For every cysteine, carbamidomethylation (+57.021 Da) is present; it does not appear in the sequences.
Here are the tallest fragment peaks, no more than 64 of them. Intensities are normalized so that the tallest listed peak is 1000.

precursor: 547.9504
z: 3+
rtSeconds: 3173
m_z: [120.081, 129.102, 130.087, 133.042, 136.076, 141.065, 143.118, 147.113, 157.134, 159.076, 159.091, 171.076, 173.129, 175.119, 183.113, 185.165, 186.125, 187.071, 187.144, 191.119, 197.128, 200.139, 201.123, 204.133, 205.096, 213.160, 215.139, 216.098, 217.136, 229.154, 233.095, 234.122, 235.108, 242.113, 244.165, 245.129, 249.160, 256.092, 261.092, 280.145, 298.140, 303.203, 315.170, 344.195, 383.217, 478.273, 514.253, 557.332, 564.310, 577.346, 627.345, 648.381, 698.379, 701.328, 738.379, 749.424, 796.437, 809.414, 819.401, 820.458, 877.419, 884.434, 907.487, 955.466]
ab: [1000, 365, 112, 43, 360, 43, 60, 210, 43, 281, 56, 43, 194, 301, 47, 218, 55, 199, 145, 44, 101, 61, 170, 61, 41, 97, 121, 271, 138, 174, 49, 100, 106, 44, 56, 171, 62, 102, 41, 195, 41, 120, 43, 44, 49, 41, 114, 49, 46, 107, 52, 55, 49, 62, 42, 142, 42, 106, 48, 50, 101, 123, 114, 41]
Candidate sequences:
#1 TNVLTASAGEAIMAHR 0.99
Mods: none | Formula: C68H116N22O23S | Error: -0.6 ppm | Matched intensity: 16% | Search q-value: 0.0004 | Neutral mass: 1640.829 Da | Order not shown by the fragments: T1-N2, L4-S7, G9-E10, A14-H15
Peak identities:
175.119 → y1
216.098 → b2
884.434 → y8
514.253 → y4
809.414 → y7-H2O
627.345 → y5
383.217 → y3
698.379 → y6
315.170 → b3
955.466 → y9
298.140 → b3-NH3

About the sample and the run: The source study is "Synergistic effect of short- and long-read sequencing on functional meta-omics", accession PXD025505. The sample: organism: human gut metagenome; material: feces; clinical group: healthy; extract: protein fraction from sequential DNA/RNA/protein extraction, in-gel tryptic digest. Cleavage enzyme: trypsin. The spectra were recorded on Q Exactive HF.